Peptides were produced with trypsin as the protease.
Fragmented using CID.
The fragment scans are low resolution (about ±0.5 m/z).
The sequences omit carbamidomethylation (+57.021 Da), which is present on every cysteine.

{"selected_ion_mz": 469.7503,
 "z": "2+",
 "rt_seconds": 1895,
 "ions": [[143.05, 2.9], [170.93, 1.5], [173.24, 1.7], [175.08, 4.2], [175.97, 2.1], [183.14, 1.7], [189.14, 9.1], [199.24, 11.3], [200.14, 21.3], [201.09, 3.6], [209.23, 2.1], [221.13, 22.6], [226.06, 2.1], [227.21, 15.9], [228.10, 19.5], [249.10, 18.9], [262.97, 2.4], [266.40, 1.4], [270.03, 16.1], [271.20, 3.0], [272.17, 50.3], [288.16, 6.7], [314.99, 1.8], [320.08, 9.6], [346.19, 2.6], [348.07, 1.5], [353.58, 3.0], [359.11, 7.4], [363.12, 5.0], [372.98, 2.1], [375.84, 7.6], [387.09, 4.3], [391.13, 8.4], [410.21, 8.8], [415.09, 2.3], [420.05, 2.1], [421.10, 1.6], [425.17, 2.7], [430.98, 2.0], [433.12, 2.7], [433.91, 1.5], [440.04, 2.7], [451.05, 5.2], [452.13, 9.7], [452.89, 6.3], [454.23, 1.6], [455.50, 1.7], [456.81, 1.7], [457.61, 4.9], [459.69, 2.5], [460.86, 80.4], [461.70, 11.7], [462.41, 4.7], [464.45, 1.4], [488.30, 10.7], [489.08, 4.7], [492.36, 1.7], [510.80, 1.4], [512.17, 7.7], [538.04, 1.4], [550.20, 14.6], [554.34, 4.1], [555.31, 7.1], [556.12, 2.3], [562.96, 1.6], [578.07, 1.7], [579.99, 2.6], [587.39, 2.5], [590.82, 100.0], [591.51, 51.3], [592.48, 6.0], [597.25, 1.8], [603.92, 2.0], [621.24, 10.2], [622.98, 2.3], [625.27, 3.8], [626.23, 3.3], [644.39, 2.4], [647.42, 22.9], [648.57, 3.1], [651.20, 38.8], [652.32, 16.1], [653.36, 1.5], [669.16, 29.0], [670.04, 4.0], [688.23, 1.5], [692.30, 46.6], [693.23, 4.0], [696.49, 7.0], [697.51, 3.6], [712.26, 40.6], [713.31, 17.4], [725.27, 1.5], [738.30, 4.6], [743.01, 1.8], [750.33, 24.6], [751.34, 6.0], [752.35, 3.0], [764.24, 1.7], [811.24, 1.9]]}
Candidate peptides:
- STVYEALR - good
Modified residues: none; Explained intensity: 21%; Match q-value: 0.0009; Precursor neutral mass: 937.486 Da; Order taken from the database: S1-T2, V3-Y4, A6-L7
Fragment annotation: {"parent-H2O++": 460.86, "y5+ or b6+": 651.20, "y6+": 750.33, "b3-H2O+ or y2-H2O+": 270.03, "y4+": 488.30, "b2+": 189.14, "y3+": 359.11, "y6+ isotope": 751.34, "b4+": 451.05, "y1+": 175.08, "b4-H2O+": 433.12}